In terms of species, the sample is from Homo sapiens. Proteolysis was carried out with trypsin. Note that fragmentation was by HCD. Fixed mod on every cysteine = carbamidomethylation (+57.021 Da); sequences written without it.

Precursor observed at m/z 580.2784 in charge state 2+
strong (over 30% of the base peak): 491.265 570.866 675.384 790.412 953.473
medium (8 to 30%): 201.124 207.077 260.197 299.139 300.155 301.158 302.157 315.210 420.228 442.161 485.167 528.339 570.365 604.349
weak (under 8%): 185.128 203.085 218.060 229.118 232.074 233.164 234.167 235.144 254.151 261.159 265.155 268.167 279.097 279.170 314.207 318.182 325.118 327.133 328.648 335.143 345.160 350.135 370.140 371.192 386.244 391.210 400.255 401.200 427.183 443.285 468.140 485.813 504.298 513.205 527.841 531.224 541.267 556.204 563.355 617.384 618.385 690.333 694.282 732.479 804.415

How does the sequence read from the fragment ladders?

The precursor's neutral mass is 1158.542 Da, given m/z 580.2784 and charge 2+.

y series from the C-terminal end, starting value H2O + H+ (19.018):
y2 260.197: +241.179 = tentatively K + L/I, order unknown
y3 420.228: +160.031 = C(+57.02)
y4 491.265: +71.037 = A
y5 604.349: +113.084 = L/I
y6 675.384: +71.035 = A
y7 790.412: +115.028 = D
y8 953.473: +163.061 = Y
MH+ - last y ion: 206.08 = Y with the terminal +43.01

b ladder from the N-terminus, baseline proton = 1.007:
b1 207.077: +206.070 = Y with the terminal +43.01
b2 370.140: +163.063 = Y
b3 485.167: +115.027 = D
b4 556.204: +71.037 = A

The steps fix (carb)-YYDALAC(241.179 Da), where a mass stands for residues that they leave open. Any L could be I.

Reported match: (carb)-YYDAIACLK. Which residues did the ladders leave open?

241.179 Da is LK, whose residues add up to 241.179.
Its calculated mass is 1158.538 Da, and the precursor gives 1158.542.

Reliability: almost certain
Marked peaks: 260.197 y2, 420.228 y3, 491.265 y4, 604.349 y5, 675.384 y6, 790.412 y7, 953.473 y8, 207.077 b1, 370.140 b2, 485.167 b3, 556.204 b4, 185.128 AI internal, 232.074 AC internal, 279.097 YD internal, 300.155 DAI internal, 345.160 IAC internal, 350.135 YDA internal, 371.192 DAIA internal